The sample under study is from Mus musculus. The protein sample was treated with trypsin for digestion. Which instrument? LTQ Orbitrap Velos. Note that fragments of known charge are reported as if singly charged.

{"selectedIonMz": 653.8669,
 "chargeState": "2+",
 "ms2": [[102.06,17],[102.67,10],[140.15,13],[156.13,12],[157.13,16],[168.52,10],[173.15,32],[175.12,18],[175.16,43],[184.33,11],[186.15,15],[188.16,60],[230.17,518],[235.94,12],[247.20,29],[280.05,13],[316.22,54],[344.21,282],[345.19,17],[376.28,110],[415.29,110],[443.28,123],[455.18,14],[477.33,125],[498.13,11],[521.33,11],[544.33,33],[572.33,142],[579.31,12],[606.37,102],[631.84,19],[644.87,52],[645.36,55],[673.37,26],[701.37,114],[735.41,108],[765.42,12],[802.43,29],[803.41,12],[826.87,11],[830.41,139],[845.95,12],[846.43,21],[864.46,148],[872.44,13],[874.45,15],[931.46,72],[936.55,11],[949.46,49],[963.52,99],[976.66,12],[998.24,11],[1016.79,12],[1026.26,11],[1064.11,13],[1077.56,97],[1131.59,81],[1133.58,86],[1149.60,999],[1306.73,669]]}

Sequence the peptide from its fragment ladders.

At charge 2+, a precursor m/z of 653.8669 gives a neutral mass of 1305.719 Da.

The y series goes from the C-terminus, and its starting value is water plus a proton (19.018):
y1 376.28: +357.26 = K(+229.16)
y2 477.33: +101.05 = T
y3 606.37: +129.04 = E
y4 735.41: +129.04 = E
y5 864.46: +129.05 = E
y6 963.52: +99.06 = V
Mass difference, last y ion to MH+: 343.21 = N with the terminal +229.16

b ions read from the N-terminal end; the starting point is a proton (1.007):
b1 344.21: +343.20 = N with the terminal +229.16
b2 443.28: +99.07 = V
b3 572.33: +129.05 = E
b4 701.37: +129.04 = E
b5 830.41: +129.04 = E
b6 931.46: +101.05 = T
Last b ion to whole peptide (MH+, less water): 357.26 = K(+229.16)

With a calculated mass of 1305.718 Da, [+229.1629]-NVEEETK[+229.1629] is the matched peptide.

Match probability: 99%
Peak annotations: imm(E) 102.06, tag ion 230.17, a1 316.22, b1 344.21, y1 376.28, a2 415.29, b2 443.28, y2 477.33, a3 544.33, b3 572.33, y3 606.37, precursor-H2O^2 644.87, precursor-NH3^2 645.36, a4 673.37, b4 701.37, y4 735.41, b5 830.41, y5 864.46, b6 931.46, y6 963.52, precursor 1306.73